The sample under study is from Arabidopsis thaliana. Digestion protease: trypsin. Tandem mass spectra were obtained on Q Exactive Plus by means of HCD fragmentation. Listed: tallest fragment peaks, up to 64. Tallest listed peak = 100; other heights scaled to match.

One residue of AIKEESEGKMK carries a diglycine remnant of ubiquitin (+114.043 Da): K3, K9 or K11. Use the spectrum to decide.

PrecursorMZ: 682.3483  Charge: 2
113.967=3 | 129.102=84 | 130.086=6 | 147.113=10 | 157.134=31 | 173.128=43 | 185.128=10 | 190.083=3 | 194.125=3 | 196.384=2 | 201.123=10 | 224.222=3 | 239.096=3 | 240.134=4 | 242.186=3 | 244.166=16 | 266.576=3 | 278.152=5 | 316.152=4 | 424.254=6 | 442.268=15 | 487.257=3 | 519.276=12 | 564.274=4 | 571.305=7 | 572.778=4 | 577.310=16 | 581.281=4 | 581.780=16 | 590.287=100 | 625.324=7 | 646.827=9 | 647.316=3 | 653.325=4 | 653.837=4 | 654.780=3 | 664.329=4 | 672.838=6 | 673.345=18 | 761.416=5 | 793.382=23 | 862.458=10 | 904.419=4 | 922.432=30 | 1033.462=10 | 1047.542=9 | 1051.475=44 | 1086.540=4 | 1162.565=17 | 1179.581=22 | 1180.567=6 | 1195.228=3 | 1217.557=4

With the modification at K9, the peptide reads AIKEESEGK(+114.04)MK. When tested against y1 at 147.113, y2 at 278.152 and b9 at 1086.540, the placement at K9 holds and the placement at K11 does not. There is a fit between y6 at 793.382, y7 at 922.432 and y8 at 1051.475 and K9, and none between y6 at 793.382, y7 at 922.432 and y8 at 1051.475 and K3.

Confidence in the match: 0.99
Fragment assignments:
- y1, 147.113
- y2, 278.152
- y4, 577.310
- y6, 793.382
- y7, 922.432
- y8, 1051.475
- y9, 1179.581
- y9²⁺, 590.287
- y10²⁺, 646.827
- b2, 185.128
- b4, 442.268
- b5, 571.305
- b9, 1086.540
- y1-H2O, 129.102
- y1-NH3, 130.086
- y7-H2O, 904.419
- y8-H2O, 1033.462
- y9-H2O²⁺, 581.281
- y9-NH3²⁺, 581.780
- b4-H2O, 424.254
- a2, 157.134
- precursor-H2O²⁺, 673.345
- int. IK, 242.186